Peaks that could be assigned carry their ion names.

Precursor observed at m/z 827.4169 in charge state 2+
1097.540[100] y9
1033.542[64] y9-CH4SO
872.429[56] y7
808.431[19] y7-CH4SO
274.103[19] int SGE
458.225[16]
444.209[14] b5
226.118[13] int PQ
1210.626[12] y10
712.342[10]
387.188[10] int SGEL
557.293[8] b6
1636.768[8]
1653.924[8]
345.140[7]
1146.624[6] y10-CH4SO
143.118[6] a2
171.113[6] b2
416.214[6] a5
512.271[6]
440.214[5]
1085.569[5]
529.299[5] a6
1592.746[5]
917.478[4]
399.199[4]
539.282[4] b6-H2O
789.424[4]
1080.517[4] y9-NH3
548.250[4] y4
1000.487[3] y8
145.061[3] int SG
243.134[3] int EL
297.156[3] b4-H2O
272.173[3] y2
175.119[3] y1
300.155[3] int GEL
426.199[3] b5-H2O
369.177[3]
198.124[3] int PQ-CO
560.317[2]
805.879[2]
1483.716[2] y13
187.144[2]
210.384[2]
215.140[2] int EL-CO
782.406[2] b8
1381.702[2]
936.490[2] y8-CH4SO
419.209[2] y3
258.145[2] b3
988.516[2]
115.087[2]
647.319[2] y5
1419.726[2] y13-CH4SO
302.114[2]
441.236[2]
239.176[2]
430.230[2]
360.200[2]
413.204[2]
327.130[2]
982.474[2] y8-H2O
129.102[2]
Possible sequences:
1) AVSGELPQPQVEM[Oxidation]PR - secure
Elemental formula: C70H116N20O24S
Intensity explained: 78%
Bond coverage: 11 of 14
Protein's organism: Candidatus Nitrosocaldus
Neutral mass: 1652.819 Da

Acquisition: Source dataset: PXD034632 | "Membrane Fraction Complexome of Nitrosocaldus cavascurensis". The sample under study is from Candidatus Nitrosocaldus cavascurensis. Sample details: material: cell membrane fraction; medium: freshwater medium with 1 mM ammonium chloride and 1 mM pyruvate; setting: bioreactor batch culture at 68 °C, pH 7.0; extract: n-dodecyl-beta-D-maltoside solubilized membrane proteins, blue-native PAGE gel bands. Proteolysis: trypsin. These spectra were measured on Q Exactive HF. Processing: isotope clusters collapsed and converted to charge 1; other peaks left as measured.